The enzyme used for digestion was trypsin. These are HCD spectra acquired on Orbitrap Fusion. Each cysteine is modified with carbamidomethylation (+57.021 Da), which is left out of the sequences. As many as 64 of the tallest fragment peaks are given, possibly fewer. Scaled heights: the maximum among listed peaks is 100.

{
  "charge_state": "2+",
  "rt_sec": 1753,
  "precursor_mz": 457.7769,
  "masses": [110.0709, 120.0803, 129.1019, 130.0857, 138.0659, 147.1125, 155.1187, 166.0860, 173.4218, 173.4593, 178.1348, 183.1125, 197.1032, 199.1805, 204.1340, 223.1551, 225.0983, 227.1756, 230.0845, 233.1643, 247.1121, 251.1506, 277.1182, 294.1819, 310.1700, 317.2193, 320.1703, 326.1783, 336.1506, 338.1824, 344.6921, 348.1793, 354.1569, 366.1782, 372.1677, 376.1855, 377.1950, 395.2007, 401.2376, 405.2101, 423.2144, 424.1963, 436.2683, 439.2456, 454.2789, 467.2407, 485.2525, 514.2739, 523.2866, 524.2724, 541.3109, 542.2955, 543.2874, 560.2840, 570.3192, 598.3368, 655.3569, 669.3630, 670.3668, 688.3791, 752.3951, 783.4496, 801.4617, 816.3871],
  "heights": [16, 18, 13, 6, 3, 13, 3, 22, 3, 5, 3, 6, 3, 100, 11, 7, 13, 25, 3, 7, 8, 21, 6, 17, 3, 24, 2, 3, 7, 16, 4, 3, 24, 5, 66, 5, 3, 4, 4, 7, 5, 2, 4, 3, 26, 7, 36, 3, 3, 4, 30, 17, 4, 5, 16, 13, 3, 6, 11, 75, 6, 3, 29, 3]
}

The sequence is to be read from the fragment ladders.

Charge 2+ and m/z 457.7769 put the neutral mass of the precursor at 913.539 Da.

Series: y; read from: C-terminus; start: water plus a proton (19.018):
y1 147.1125: +128.0947 = K
y2 204.1340: +57.0215 = G
y3 317.2193: +113.0853 = L/I
y4 454.2789: +137.0596 = H
y5 541.3109: +87.0320 = S
y6 688.3791: +147.0682 = F
y7 801.4617: +113.0826 = L/I
Subtracting the last y ion from MH+: 113.08 = L/I

b ions: N-terminus first, starting mass one proton (1.007):
b2 227.1756: +226.1683 = possibly L/I + L/I
b? 598.3368: +371.1612 = an unresolved gap
From the final b ion to the full peptide (MH+, water subtracted): 298.20 = an unresolved gap

Assigned peptide ILFSHLGK, theoretical mass 913.539 Da. The ladders do not distinguish L from I.

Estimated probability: 0.99
Ion assignments:
mz,ion
147.11,y1
204.13,y2
317.22,y3
454.28,y4
541.31,y5
688.38,y6
344.69,y6^2
801.46,y7
401.24,y7^2
227.18,b2
598.34,b5
129.10,y1-H2O
130.09,y1-NH3
436.27,y4-H2O
670.37,y6-H2O
783.45,y7-H2O
199.18,a2
197.10,internal-SH-CO
223.16,internal-HL-CO
225.10,internal-SH
251.15,internal-HL
320.17,internal-SHL-H2O
338.18,internal-SHL
354.16,internal-FSH-H2O
372.17,internal-FSH
485.25,internal-LFSH
110.07,imm H
120.08,imm F